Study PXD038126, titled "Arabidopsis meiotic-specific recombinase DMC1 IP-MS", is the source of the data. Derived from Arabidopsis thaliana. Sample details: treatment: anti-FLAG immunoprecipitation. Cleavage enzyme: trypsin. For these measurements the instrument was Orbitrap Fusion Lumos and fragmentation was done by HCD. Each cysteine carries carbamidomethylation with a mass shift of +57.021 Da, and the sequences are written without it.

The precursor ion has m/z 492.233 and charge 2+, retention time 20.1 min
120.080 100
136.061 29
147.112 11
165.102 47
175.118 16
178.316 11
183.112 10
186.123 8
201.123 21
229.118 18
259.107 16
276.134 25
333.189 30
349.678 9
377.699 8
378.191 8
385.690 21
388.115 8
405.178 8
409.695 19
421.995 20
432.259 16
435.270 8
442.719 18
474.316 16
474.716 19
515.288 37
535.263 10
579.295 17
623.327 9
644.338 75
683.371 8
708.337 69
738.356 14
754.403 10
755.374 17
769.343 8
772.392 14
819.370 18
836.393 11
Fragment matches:
120.08  imm F
644.34  y6-CH4SO
708.34  y6
333.19  y3
276.13  b2
409.70  y7-H2O++
819.37  y7-NH3
579.30  y5
432.26  y4
259.11  b2-NH3
175.12  y1
772.39  y7-CH4SO
836.39  y7
405.18  b3
Suggested sequence: FQEM[Oxidation]VGTR
P(correct): 99%
Modified residues: oxidation on M4; Calculated mass: 982.4542 Da; Explained intensity: 52%; Neutral mass: 982.451 Da; Order not shown by the fragments: G6-T7